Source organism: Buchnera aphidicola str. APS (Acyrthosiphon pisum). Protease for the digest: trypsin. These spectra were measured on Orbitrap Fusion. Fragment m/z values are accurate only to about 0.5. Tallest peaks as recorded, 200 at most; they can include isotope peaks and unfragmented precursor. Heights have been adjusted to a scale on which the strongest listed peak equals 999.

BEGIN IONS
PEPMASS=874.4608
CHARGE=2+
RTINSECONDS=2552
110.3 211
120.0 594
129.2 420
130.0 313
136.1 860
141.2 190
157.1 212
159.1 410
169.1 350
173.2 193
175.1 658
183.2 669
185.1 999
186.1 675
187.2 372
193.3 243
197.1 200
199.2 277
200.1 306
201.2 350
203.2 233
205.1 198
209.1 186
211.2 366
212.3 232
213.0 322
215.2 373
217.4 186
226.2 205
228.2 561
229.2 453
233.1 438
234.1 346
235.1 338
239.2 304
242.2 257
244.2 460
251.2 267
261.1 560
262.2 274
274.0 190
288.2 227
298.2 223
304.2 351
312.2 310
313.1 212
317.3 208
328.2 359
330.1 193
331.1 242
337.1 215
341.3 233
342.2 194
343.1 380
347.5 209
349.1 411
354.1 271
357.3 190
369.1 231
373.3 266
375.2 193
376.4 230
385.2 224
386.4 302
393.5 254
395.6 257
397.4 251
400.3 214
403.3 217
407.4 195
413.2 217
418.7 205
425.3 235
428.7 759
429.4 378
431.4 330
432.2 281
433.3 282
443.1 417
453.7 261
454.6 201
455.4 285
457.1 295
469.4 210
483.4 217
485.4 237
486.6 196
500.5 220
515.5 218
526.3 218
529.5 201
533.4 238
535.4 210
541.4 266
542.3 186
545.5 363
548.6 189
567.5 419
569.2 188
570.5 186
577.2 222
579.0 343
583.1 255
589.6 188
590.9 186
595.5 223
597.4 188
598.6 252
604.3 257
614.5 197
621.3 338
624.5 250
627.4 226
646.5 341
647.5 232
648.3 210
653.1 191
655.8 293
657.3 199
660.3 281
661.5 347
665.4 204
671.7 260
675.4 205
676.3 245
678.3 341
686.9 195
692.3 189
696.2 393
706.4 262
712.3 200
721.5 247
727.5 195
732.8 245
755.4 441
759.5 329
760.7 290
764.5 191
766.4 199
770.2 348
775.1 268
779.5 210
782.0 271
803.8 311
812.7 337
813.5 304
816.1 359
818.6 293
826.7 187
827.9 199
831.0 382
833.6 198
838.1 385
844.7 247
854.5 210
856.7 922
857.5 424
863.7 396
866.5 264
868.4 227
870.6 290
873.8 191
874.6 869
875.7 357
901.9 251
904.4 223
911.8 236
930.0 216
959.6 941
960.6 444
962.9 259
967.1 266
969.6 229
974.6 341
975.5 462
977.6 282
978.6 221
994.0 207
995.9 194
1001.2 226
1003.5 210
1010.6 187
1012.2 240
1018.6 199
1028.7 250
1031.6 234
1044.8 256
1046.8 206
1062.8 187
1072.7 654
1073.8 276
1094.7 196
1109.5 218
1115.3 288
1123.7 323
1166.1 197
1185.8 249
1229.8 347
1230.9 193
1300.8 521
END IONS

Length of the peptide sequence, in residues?
It has 15 residues.

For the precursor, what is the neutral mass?
The value is 1746.907 Da, the product of (m/z − 1.00728) and 2.

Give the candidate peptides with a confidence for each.
1. ANYVDIIFGTQTLHR (99%)

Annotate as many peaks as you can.
175.1 [y1], 312.2 [y2], 425.3 [y3], 526.3 [y4], 755.4 [y6], 959.6 [y8], 1072.7 [y9], 1300.8 [y11], 349.1 [b3], 676.3 [b6], 169.1 [b2-NH3], 331.1 [b3-H2O], 975.5 [b9-H2O], 120.0 [imm(F)], 136.1 [imm(Y)], 960.6 [y8 isotope], 1073.8 [y9 isotope]

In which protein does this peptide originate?
tRNA-2-methylthio-N(6)-dimethylallyladenosine synthase (miaB, P57516), residues 95 to 109.

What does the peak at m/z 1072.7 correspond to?
Identity of m/z 1072.7: y9 - the last 9 residues (IFGTQTLHR), charge 1+.

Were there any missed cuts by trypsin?
No, none.

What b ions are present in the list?
b3 and b6.